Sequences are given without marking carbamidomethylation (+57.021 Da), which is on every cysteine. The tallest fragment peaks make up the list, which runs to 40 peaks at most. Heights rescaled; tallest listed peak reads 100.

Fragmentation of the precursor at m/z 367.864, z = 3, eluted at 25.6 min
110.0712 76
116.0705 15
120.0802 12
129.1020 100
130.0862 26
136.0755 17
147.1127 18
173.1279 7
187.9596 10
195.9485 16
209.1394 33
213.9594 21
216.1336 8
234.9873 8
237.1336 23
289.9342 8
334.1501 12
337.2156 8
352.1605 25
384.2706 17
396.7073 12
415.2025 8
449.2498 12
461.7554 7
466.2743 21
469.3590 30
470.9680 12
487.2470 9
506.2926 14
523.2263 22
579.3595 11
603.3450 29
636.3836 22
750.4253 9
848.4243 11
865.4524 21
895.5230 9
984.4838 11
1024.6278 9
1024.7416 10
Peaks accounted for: y1 +K = 147.1127, y3 +RY = 466.2743, y4 +I = 579.3595, y5 +G = 636.3836, y6 +N = 750.4253, y7 +D = 865.4524, b2 +HV = 237.1336, b3 +D = 352.1605, b5 +NG = 523.2263, b7++ +IR = 396.7073, y1-H2O = 129.1020, y1-NH3 = 130.0862, y3-NH3 = 449.2498, y7-NH3 = 848.4243, b3-H2O = 334.1501, a2 = 209.1394, imm H = 110.0712, imm Y = 136.0755
Putative peptide: HVDNGIRYK
Certainty: 0.99
Next best: n/a
Modified residues: none; Chemical formula: C48H76N16O14; Share of listed intensity explained: 63%; Bond coverage: 7 of 8; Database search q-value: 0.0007; From protein: tRNA wybutosine-synthesizing protein 2 homolog (TRMT12, Q53H54); Protein positions: 201-209; Neutral mass: 1100.570 Da

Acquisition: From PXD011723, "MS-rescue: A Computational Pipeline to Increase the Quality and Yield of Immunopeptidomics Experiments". The sample under study is from Homo sapiens. Sample details: strain: Jurkat; material: cells; health: T-cell acute lymphoblastic leukemia; treatment: lysis with sodium deoxycholate; dose: 0.25% (w/v); extract: HLA class I immunoprecipitation (W6/32); fraction: pooled odd fractions. Digestion: none; peptides measured without protease treatment. Data acquired on Orbitrap Fusion Lumos.